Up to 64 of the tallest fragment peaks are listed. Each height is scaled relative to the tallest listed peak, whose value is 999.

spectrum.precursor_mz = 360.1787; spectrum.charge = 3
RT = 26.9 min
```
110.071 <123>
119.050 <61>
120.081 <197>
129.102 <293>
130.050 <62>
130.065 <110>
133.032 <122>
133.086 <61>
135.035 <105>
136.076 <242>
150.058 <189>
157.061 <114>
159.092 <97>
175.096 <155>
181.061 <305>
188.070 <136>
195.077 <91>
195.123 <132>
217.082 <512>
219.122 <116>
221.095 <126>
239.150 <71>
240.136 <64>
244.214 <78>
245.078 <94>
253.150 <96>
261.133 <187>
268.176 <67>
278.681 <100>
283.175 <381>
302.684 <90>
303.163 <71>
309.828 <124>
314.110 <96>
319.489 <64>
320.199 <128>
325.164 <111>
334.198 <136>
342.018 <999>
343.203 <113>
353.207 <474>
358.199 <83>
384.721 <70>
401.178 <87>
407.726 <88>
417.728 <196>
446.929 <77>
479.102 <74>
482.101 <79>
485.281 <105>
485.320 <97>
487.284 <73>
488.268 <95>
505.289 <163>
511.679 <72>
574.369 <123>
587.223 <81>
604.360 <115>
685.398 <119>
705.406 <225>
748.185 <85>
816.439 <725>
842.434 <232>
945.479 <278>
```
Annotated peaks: 150.058 is y1, 175.096 is y3^2, 217.082 is a2, 221.095 is y2, 245.078 is b2, 253.150 is y4^2, 302.684 is y5^2, 353.207 is y6^2, 417.728 is y7^2, 485.320 is int. TVRK, 487.284 is y4-18, 488.268 is y4-17, 505.289 is y4, 604.360 is y5, 705.406 is y6, 816.439 is y7-18, 945.479 is y8-18
Rank 1: DEETVRKAM - 0.99
Modifications: none; Theoretical neutral mass: 1077.5125 Da; Precursor mass error: +1.7 ppm

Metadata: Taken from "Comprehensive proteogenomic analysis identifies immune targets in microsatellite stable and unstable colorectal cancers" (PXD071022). Sampled organism(s): Homo sapiens. Sample conditions: material: primary tumor tissue (large intestine); clinical group: colorectal adenocarcinoma; extract: HLA class I peptides (W6/32 immunoprecipitation). Measurement was carried out with no protease digestion. For these measurements the instrument was Orbitrap Ascend.